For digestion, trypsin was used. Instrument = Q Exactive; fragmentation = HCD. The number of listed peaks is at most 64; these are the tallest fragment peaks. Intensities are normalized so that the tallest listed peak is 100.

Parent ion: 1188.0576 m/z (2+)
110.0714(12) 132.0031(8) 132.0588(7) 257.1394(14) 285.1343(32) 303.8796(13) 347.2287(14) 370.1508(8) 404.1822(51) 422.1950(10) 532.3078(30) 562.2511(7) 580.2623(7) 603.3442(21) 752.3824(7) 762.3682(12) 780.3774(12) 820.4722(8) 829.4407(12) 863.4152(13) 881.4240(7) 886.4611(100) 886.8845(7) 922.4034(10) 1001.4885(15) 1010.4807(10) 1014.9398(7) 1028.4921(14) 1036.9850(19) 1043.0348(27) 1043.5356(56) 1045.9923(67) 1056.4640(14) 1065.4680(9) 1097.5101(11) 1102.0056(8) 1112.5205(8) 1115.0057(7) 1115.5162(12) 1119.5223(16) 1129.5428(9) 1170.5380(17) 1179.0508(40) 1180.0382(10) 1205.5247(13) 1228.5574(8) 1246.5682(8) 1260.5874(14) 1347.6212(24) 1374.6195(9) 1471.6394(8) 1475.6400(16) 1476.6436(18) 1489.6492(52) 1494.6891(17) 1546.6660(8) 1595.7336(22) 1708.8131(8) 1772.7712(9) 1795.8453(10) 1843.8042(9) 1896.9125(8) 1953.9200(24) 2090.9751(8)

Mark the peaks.
886.46 is y_9 | 1045.99 is y_20²⁺ | 1489.65 is b_13 | 404.18 is b_3-H2O | 1179.05 is p-H2O²⁺ | 285.13 is b_2 | 532.31 is y_5 | 1953.92 is y_19 | 1347.62 is y_13 | 1595.73 is y_15 | 603.34 is y_6 | 1036.99 is y_20-H2O²⁺ | 1494.69 is y_14 | 1119.52 is y_21²⁺ | 1001.49 is y_10 | 1028.49 is b_9 | 1056.46 is b_20-H2O²⁺ | 257.14 is a_2 | 347.23 is y_3 | 1260.59 is y_12 | 863.42 is b_8-H2O | 762.37 is b_7-H2O | 110.07 is Imm-H | 829.44 is y_8 | 780.38 is b_7 | 1115.52 is b_10 | 1097.51 is b_10-H2O | 1795.85 is y_17 | 1010.48 is b_9-H2O | 422.20 is b_3 | 922.40 is b_17²⁺ | 1843.80 is b_17 | 1772.77 is b_16 | 1129.54 is y_11 | 1374.62 is b_12 | 1065.47 is b_20²⁺ | 2090.98 is y_20 | 1896.91 is y_18 | 1246.57 is b_11 | 1546.67 is b_14 | 1708.81 is y_16 | 1228.56 is b_11-H2O | 1112.52 is y_11-NH3 | 1471.64 is b_13-H2O | 881.42 is b_8 | 752.38 is a_7 | 580.26 is b_5 | 562.25 is b_5-H2O | 886.88 is b_16²⁺ | 1014.94 is b_19²⁺ | 1115.01 is b_21²⁺

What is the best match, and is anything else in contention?
HFHGTSLTFSMQDGPEAGQTVK (confident)

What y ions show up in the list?
y3, y5, y6, y8, y9, y10, y11, y12, y13, y14, y15, y16, y17, y18, y19, y20 and y21.